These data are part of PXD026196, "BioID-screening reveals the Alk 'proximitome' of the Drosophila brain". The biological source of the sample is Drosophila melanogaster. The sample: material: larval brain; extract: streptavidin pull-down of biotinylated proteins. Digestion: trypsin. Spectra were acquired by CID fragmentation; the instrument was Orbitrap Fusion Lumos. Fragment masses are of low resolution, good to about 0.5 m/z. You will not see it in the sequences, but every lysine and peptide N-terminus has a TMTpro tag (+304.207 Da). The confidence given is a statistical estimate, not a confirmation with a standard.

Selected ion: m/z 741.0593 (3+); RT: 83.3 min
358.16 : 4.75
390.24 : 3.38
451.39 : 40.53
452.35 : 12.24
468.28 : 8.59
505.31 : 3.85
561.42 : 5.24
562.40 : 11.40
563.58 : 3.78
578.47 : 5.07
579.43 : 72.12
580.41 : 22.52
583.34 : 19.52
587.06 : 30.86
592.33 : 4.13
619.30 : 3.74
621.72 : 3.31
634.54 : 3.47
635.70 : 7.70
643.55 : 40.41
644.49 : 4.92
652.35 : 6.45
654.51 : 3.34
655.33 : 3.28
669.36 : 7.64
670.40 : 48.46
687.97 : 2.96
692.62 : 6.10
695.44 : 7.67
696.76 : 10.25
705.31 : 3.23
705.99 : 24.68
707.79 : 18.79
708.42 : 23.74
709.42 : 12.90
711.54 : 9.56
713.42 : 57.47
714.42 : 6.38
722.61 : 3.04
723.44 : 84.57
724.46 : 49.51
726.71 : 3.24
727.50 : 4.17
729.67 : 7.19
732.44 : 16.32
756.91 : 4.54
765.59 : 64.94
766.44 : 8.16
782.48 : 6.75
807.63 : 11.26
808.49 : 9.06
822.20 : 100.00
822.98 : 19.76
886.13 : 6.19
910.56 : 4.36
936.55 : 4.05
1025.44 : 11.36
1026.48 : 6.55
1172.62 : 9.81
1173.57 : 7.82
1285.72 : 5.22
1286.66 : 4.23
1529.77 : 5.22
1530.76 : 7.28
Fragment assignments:
  451.39 y1
  452.35 y1 13C
  561.42 y2-H2O
  562.40 y2-NH3
  563.58 y2-NH3 13C
  579.43 y2
  580.41 y2 13C
  587.06 b7^2+
  619.30 b3
  634.54 b8-H2O^2+
  643.55 b8^2+
  692.62 y3
  707.79 b9^2+
  711.54 y9-H2O^2+
  765.59 b10^2+
  782.48 b4
  807.63 y4
  822.20 b11^2+
  886.13 b12^2+
  936.55 y5
  1025.44 b6
  1026.48 b6 13C
  1172.62 b7
  1173.57 b7 13C
  1285.72 b8
  1286.66 b8 13C
  1529.77 b10
Best match: NAEYDQFLEDIQK, 99%
Molecular formula: C87[13C]14H155N19[15N]4O32 | Calculated mass: 2220.1560 Da | Precursor error: +0.1 ppm | Intensity explained: 51% | Bond coverage: 9 of 12 | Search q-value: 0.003 | Taxon: Drosophila melanogaster | Order taken from the database: N1-E3, D5-Q6